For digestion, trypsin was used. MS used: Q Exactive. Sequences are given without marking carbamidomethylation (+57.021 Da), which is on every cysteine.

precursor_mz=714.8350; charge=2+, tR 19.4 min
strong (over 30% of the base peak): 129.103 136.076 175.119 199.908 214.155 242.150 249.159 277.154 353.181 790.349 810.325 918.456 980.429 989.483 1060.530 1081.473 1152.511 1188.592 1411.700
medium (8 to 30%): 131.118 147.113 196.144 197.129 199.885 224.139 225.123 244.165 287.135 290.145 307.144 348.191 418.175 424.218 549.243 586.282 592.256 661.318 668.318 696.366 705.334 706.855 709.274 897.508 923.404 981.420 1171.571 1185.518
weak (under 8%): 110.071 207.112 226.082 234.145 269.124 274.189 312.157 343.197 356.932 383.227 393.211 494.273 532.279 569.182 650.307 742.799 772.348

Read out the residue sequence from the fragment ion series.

Precursor: m/z 714.8350; charge: 2+; neutral mass: 1427.655 Da.

Stepping through the y ions from the C-terminus, beginning from water plus a proton (19.018):
y1 147.113: +128.095 = K
y2 307.144: +160.031 = C(+57.02)
y4 549.243: +242.099 = a mass that would fit N + Q
y5 709.274: +160.031 = C(+57.02)
y6 810.325: +101.051 = T
y7 923.404: +113.079 = L/I
y8 980.429: +57.025 = G
y9 1081.473: +101.044 = T
y10 1152.511: +71.038 = A
What is left from the last y ion to MH+: 276.15 = a mass that would fit L/I + Y

Reading from the N-terminal end, the b series starts at a proton (1.007):
b2 277.154: +276.147 = a mass that would fit L/I + Y
b3 348.191: +71.037 = A

Partial sequence: (276.147 Da)ATGLTC(242.099 Da)CK. Read L as L or I.

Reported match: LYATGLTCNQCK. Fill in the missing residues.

The gap of 276.147 is LY, calculated 276.147.
The gap of 242.099 is NQ, calculated 242.102.
Total: 1427.654 Da calculated, 1427.655 Da from the precursor.

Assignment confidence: 99%
Annotation:
y1-H2O: 129.103
immonium Y: 136.076
y1: 147.113
a2: 249.159
b2: 277.154
y2: 307.144
internal-ATGL: 343.197
b3: 348.191
y3-NH3: 418.175
y4: 549.243
y5: 709.274
y6: 810.325
y7: 923.404
y8: 980.429
y9: 1081.473
y10: 1152.511
Probable second peptide in the scan: QLQAAKEELEDR (2+), giving y1 175.119, b2 242.150, y2 290.145, y5 661.318, y7 918.456, y8 989.483, y9 1060.530